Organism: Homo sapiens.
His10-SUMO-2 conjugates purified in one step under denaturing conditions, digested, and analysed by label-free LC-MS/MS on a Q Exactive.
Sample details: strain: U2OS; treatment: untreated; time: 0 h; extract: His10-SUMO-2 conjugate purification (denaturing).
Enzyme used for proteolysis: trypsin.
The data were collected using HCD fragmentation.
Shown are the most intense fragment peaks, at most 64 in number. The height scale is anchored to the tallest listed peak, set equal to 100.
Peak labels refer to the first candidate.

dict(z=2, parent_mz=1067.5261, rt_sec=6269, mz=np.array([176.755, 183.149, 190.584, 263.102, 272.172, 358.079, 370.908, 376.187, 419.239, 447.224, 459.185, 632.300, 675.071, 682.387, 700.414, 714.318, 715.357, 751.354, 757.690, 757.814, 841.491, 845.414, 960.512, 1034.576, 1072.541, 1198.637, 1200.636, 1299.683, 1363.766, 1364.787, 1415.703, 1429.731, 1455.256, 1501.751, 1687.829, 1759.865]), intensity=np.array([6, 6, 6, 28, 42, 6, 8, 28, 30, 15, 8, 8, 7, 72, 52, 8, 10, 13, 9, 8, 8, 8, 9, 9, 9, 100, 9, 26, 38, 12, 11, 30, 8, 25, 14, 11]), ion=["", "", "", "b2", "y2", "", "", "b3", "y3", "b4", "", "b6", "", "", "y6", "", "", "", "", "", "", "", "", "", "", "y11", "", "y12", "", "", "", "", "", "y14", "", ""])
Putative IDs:
  DFLAGQSDTPAAQMPALFPR at M+1 - fairly high, 90%
PTMs: none
Explained intensity: 51%
Backbone bonds with an ion: 9 of 19
Neutral mass: 2133.038 Da (M+1 peak)
Residues whose order the peaks leave open: D1-F2, G5-Q6, S7-D8, P10-M14, P15-L17, P19-R20